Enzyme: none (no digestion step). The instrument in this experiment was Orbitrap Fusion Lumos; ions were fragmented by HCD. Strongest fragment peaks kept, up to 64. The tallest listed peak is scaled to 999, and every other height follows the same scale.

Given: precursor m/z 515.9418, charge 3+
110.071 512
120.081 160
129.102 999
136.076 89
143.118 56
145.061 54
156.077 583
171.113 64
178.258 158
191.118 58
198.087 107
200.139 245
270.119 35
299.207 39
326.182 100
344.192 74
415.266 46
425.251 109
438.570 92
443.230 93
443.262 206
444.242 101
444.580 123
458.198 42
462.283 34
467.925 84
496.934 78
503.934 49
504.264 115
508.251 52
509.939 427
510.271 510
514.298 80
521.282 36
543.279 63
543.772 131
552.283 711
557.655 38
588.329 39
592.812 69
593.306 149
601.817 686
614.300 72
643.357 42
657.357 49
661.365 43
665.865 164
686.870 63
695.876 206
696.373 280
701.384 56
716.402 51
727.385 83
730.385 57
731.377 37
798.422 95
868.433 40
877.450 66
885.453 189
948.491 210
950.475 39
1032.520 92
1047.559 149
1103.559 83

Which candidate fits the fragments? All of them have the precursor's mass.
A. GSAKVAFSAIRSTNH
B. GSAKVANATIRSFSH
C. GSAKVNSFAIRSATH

Answer: A, GSAKVAFSAIRSTNH. Matched ions (b and y): 21 for A, 12 for B and 10 for C.

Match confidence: very high, 99%
Peak annotations: 110.071 H immonium, 120.081 F immonium, 143.118 internal-VA-CO, 145.061 b2, 156.077 y1, 171.113 internal-VA, 198.087 b3-H2O, 200.139 internal-AK, 270.119 y2, 299.207 internal-AKV, 326.182 b4-H2O, 344.192 b4, 415.266 a5, 425.251 b5-H2O, 443.230 y8 2+, 443.262 b5, 458.198 y4, 467.925 y13 3+, 496.934 y14 3+, 508.251 y9-NH3 2+, 509.939 parent-H2O 3+, 510.271 parent-NH3 3+, 514.298 b6, 543.279 y10-H2O 2+, 543.772 y10-NH3 2+, 552.283 y10 2+, 588.329 b12 2+, 592.812 y11-H2O 2+, 593.306 y11-NH3 2+, 601.817 y11 2+, 614.300 y5, 643.357 b7-H2O, 657.357 y12-NH3 2+, 661.365 b7, 665.865 y12 2+, 686.870 b14-H2O 2+, 695.876 b14 2+, 696.373 b14 2+ 13C, 701.384 y13 2+, 727.385 y6, 730.385 b8-H2O, 731.377 b8-NH3, 798.422 y7, 868.433 y8-NH3, 885.453 y8, 1032.520 y9, 1103.559 y10